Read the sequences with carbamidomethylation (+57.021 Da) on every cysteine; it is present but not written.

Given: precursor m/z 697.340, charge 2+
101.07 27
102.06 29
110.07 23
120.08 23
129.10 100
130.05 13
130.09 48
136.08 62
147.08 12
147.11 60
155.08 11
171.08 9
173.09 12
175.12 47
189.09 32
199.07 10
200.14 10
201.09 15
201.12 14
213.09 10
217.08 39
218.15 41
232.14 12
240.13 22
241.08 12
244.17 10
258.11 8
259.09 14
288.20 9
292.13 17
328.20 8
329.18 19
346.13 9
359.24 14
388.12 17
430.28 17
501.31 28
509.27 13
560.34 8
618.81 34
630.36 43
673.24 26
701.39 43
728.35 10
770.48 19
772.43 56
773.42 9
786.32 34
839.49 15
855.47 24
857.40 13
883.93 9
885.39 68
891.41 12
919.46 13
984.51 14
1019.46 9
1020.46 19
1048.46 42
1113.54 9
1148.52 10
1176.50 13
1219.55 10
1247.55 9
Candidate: (+42.01)-DDREDLVYQAK
Match probability: 90%
Molecular formula: C59H92N16O23
Theoretical neutral mass: 1392.6521 Da
Cleavages seen: 7 of 10
Source protein: 14-3-3 protein epsilon (YWHAE, P62258)
Marked peaks: 147.11: y(1); 218.15: y(2); 509.27: y(4); 618.81: y(10)(2+); 673.24: b(5); 786.32: b(6); 885.39: b(7); 1048.46: b(8); 1176.50: b(9); 1247.55: b(10); 129.10: y(1)-H2O; 130.09: y(1)-NH3; 200.14: y(2)-H2O; 201.12: y(2)-NH3; 328.20: y(3)-H2O; 329.18: y(3)-NH3; 130.05: a(1); 857.40: a(7); 1020.46: a(8); 1148.52: a(9); 1219.55: a(10); 101.07: imm. Q; 102.06: imm. E; 136.08: imm. Y
Likely also present: SEEEM(+15.99)AAEAAALR (2+, m/z 697.32): 175.12: y(1); 217.08: b(2); 288.20: y(2); 346.13: b(3); 359.24: y(3); 430.28: y(4); 501.31: y(5); 630.36: y(6); 701.39: y(7); 772.43: y(8)

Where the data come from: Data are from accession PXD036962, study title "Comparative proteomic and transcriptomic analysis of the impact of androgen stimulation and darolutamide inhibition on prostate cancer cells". Taxon: Homo sapiens. Recorded for this sample: strain: VCaP; material: prostate cancer cell line. The digestion used trypsin. For these measurements the instrument was Q Exactive Plus and fragmentation was done by HCD.